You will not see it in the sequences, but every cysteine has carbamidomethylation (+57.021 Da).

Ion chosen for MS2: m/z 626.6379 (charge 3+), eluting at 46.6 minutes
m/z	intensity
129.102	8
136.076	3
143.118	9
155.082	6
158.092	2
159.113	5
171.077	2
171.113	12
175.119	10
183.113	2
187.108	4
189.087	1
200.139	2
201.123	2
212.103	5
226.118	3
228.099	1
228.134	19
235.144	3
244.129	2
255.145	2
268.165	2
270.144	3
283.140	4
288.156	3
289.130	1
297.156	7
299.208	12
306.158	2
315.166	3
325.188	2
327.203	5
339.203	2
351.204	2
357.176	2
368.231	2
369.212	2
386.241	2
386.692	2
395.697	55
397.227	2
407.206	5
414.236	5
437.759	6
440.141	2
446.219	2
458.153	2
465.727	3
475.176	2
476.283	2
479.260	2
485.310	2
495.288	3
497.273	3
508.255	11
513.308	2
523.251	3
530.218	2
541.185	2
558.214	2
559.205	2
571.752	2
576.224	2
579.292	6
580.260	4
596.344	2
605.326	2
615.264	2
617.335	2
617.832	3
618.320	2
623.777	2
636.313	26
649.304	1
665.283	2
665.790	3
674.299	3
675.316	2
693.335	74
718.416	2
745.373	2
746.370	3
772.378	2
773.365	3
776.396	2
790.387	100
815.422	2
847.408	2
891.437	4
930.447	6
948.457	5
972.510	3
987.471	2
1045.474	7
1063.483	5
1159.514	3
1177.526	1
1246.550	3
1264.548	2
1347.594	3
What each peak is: 143.12: a2 | 155.08: PG internal | 158.09: y1-NH3 | 159.11: VS-CO internal | 171.08: TS-H2O internal | 171.11: b2 | 175.12: y1 | 183.11: VT-H2O internal | 187.11: VS internal | 189.09: TS internal | 200.14: a3 | 201.12: VT internal | 212.10: PGG internal | 226.12: GVS-H2O internal | 228.13: b3 | 244.13: GVS internal | 270.14: SVT-H2O internal | 283.14: PGGA internal | 288.16: SVT internal | 289.13: y2-NH3 | 299.21: a4 | 306.16: y2 | 315.17: AGVS internal | 327.20: b4 | 386.24: a5 | 386.69: y8-H2O++ | 395.70: y8++ | 407.21: y3 | 414.24: b5 | 446.22: y9++ | 465.73: y10-H2O++ | 485.31: a6 | 495.29: b6-H2O | 508.26: y4 | 513.31: b6 | 579.29: y5 | 580.26: y12-H2O++ | 596.34: b7-H2O | 623.78: y13-H2O++ | 636.31: y6 | 674.30: y14-H2O++ | 693.34: y7 | 772.38: y8-H2O | 773.37: y8-NH3 | 790.39: y8 | 815.42: b9 | 891.44: y9 | 930.45: b10 | 948.46: y10 | 987.47: b11 | 1045.47: y11-H2O | 1063.48: y11 | 1159.51: y12-H2O | 1177.53: y12 | 1246.55: y13-H2O | 1264.55: y13 | 1347.59: y14-H2O
First choice: VAGVSVTSNDGTPGGATTMR (prob. 99%)
Modifications: none; Elemental formula: C75H128N24O30S; Theoretical neutral mass: 1876.8949 Da; Explained intensity: 82%; Cleavages seen: 18 of 19; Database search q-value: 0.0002; From protein: Outer membrane protein (PBR_0332, D8DXY3); Species: Segatella baroniae; Neutral mass: 1876.892 Da

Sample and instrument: Sample source (organism): Segatella baroniae B14. Experimental condition: strain: B14; material: cells; medium: M2-B. Cleavage enzyme: trypsin. Acquisition: HCD on Q Exactive HF.